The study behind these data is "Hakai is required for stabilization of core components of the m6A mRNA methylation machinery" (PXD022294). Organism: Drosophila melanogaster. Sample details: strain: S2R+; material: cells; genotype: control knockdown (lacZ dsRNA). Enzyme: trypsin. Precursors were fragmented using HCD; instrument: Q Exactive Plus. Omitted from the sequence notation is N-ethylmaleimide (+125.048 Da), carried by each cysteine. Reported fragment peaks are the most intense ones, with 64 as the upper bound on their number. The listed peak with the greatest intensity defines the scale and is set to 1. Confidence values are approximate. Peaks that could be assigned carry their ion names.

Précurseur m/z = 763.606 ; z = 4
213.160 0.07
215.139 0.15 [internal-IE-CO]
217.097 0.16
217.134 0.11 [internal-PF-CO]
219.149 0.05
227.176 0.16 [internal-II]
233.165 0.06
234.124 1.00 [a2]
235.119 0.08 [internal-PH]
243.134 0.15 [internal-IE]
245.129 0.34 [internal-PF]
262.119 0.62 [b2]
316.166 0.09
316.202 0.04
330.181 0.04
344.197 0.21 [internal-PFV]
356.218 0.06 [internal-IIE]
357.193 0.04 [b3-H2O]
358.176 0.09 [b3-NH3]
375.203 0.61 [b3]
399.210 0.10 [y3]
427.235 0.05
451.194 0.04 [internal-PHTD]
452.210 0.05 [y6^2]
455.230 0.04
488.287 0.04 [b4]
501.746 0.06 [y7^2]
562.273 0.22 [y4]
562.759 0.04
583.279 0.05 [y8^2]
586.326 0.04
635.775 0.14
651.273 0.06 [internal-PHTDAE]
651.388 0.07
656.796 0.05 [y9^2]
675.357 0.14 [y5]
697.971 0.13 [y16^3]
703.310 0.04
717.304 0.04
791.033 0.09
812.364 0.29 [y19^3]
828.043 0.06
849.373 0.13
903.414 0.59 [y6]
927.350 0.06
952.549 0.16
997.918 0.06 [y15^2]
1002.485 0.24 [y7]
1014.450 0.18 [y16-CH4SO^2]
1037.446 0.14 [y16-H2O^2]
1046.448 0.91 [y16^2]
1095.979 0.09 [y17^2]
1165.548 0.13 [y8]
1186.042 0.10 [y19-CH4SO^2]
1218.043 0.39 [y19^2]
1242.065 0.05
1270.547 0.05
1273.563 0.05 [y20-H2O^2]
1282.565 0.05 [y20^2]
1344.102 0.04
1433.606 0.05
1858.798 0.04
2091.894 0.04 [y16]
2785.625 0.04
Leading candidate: NFIIEPFVPHTDAEEM[Oxidation]YVCIYSHR (prob. 0.99)
Modifications: oxidation on M16
Formula: C139H199N33O41S2